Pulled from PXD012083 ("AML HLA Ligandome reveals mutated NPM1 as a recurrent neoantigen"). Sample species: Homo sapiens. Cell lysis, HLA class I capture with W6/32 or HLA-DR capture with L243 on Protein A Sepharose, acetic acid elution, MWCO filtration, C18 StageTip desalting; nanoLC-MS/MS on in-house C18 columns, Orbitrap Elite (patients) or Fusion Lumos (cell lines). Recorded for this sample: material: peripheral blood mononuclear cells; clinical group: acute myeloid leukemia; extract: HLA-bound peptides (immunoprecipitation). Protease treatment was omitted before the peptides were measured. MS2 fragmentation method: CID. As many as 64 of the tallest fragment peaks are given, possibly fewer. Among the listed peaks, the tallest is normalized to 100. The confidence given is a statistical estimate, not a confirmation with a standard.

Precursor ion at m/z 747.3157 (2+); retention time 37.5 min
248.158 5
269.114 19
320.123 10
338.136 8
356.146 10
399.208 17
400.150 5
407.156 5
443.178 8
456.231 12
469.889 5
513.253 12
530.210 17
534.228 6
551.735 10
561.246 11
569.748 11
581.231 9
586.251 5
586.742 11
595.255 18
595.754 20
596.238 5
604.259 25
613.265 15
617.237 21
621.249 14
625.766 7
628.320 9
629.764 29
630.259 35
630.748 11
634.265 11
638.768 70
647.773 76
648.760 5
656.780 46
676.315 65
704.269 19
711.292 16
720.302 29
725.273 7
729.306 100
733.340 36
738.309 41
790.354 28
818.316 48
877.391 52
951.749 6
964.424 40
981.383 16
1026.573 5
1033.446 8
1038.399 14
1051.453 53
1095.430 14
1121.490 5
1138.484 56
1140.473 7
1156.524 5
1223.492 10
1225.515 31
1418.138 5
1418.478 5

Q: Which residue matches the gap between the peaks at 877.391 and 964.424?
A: Here the gap is 87.033, a match for serine (S) with its residue mass of 87.032.

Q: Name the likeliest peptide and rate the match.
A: RNQGGYGGSSSSSSY (near certain)

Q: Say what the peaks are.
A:
y2	269.114
y3-H2O	338.136
y3	356.146
b3	399.208
y4	443.178
b4	456.231
b5	513.253
y5	530.210
b12 2+	569.748
b13-H2O 2+	604.259
b13 2+	613.265
y6	617.237
b14-H2O 2+	647.773
b14 2+	656.780
b6	676.315
y7	704.269
b7	733.340
prec-H2O 2+	738.309
b8	790.354
y9	818.316
b9	877.391
b10	964.424
y10	981.383
b11-H2O	1033.446
y11	1038.399
b11	1051.453
y12	1095.430
b12	1138.484
y13	1223.492
b13	1225.515

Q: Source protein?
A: Heterogeneous nuclear ribonucleoprotein A1 (HNRNPA1, P09651), residues 352 to 366 (not unique: other genes encoding it, 1).

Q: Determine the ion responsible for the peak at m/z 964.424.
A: m/z 964.424 is assigned as b10, that is, the first 10 residues (RNQGGYGGSS), charge 1+.